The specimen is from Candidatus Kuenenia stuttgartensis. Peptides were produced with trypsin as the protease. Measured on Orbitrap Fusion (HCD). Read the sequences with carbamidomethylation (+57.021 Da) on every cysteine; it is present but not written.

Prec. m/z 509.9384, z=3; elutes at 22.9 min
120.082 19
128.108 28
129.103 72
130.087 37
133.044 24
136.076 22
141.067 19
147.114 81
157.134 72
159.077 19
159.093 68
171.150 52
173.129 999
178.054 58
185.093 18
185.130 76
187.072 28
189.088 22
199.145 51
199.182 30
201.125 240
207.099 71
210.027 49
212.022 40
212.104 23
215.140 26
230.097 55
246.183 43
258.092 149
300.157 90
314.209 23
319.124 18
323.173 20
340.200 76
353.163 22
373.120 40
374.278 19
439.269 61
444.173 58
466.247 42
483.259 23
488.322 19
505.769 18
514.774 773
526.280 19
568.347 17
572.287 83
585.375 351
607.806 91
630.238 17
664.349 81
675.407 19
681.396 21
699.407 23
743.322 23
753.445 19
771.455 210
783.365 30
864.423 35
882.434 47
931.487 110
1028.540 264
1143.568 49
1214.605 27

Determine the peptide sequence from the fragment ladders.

For the precursor at m/z 509.9384 in charge state 3+, the neutral mass is 1526.793 Da.

Stepping through the y ions from the C-terminus, beginning from water plus a proton (19.018):
y1 147.114: +128.096 = K
y2 246.183: +99.069 = V
y3 374.278: +128.095 = K
y4 488.322: +114.044 = N
y5 585.375: +97.053 = P
y6 771.455: +186.080 = W
y7 931.487: +160.032 = C(+57.02)
y8 1028.540: +97.053 = P
y9 1143.568: +115.028 = D
y10 1214.605: +71.037 = A
Spacing between the final y ion and MH+: 313.20 = a gap, left open

b series, read from the N-terminus, beginning at a proton (1.007):
b2 201.125: +200.118 = a mass that would fit L/I + S, or T + V
b3 314.209: +113.084 = L/I

Sequence with mass gaps: <gap 200.118>LADPCWPNKVK. Leu and Ile weigh the same, so both are written L.

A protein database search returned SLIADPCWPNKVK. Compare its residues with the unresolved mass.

- SL: calculated 200.116, observed 200.118
Total: 1526.792 Da calculated, 1526.793 Da from the precursor.

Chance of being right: 0.99
Fragment matches: 129.103 -> y1-H2O, 130.087 -> y1-NH3, 133.044 -> immonium C(cam), 147.114 -> y1, 157.134 -> int(IA-CO), 159.077 -> int(AD-CO), 159.093 -> immonium W, 173.129 -> a2, 185.130 -> int(IA), 187.072 -> int(AD), 201.125 -> b2, 212.104 -> int(PN), 230.097 -> int(PC-CO), 246.183 -> y2, 258.092 -> int(PC), 300.157 -> int(IAD), 314.209 -> b3, 340.200 -> int(PNK), 373.120 -> int(DPC), 374.278 -> y3, 439.269 -> int(PNKV), 444.173 -> int(PCW), 466.247 -> y7++, 488.322 -> y4, 514.774 -> y8++, 526.280 -> int(WPNK), 568.347 -> y5-NH3, 572.287 -> y9++, 585.375 -> y5, 607.806 -> y10++, 664.349 -> y11++, 771.455 -> y6, 783.365 -> int(PCWPNK), 931.487 -> y7, 1028.540 -> y8, 1143.568 -> y9, 1214.605 -> y10